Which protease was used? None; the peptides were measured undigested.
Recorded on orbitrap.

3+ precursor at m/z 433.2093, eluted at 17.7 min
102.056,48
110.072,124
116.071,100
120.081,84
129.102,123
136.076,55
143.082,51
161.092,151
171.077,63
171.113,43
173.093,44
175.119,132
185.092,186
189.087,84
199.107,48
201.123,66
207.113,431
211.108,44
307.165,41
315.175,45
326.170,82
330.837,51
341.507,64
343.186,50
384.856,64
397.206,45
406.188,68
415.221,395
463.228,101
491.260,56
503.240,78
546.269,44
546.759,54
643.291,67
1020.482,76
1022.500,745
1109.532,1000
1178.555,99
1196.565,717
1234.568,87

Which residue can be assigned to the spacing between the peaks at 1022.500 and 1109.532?
Gap 87.032: serine (S), residue mass 87.032.

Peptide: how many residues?
11 residues in total.

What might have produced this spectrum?
TSSPYRDTQSR
Match confidence: 99%

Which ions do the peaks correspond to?
m/z 136.08: imm Y
m/z 161.09: a2+
m/z 171.08: b2-H2O+
m/z 175.12: y1+
m/z 185.09: SP internal
m/z 189.09: b2+
m/z 341.51: y8+++
m/z 463.23: y7++
m/z 491.26: y4+
m/z 503.24: y8-NH3++
m/z 546.27: y9-H2O++
m/z 546.76: y9-NH3++
m/z 1022.50: y8+
m/z 1109.53: y9+
m/z 1178.56: y10-H2O+
m/z 1196.57: y10+